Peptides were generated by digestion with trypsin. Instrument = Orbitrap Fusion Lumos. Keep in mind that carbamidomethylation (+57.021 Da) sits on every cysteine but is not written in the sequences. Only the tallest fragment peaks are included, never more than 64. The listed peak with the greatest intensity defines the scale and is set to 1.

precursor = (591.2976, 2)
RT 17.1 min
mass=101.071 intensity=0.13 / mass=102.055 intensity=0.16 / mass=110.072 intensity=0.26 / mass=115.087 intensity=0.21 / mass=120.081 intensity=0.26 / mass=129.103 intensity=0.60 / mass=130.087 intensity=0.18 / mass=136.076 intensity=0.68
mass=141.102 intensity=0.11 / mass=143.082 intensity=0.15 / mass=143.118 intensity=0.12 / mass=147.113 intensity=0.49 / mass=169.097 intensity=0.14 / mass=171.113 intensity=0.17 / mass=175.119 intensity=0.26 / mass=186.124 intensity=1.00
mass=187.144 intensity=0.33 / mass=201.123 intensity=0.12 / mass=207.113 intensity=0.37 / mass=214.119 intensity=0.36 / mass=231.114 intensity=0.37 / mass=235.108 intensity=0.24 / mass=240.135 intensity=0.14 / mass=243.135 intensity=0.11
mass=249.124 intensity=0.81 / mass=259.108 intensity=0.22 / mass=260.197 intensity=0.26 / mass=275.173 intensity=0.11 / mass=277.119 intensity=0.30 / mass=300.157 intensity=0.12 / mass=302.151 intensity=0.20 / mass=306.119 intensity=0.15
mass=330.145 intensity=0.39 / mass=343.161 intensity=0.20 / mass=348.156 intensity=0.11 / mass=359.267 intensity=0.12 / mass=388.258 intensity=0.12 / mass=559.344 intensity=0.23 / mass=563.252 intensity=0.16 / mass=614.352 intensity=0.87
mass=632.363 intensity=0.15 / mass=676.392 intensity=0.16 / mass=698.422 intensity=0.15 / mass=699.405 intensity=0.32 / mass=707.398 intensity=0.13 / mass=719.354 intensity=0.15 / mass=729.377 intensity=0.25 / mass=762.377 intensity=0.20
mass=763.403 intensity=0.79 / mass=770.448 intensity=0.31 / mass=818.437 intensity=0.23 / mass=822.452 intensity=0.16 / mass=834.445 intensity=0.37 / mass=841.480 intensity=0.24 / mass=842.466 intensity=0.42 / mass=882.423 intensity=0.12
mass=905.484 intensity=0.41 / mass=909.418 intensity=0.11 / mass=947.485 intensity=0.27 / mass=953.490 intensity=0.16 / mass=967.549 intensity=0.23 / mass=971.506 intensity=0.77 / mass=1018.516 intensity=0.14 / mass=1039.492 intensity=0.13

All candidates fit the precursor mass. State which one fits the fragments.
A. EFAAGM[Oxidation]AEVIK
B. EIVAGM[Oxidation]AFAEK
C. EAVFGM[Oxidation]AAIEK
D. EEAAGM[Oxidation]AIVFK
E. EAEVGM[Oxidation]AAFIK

A

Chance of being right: 0.99
Peak identities: a1 = 102.055 | imm(F) = 120.081 | y1-H2O = 129.103 | y1-NH3 = 130.087 | y1 = 147.113 | a2 = 249.124 | b2-H2O = 259.108 | y2 = 260.197 | b2 = 277.119 | internal AEV = 300.157 | b3-H2O = 330.145 | b3 = 348.156 | y3 = 359.267 | y5 = 559.344 | y7-CH4SO = 699.405 | y7 = 763.403 | y8-CH4SO = 770.448 | y8 = 834.445 | y9-CH4SO = 841.480 | y9 = 905.484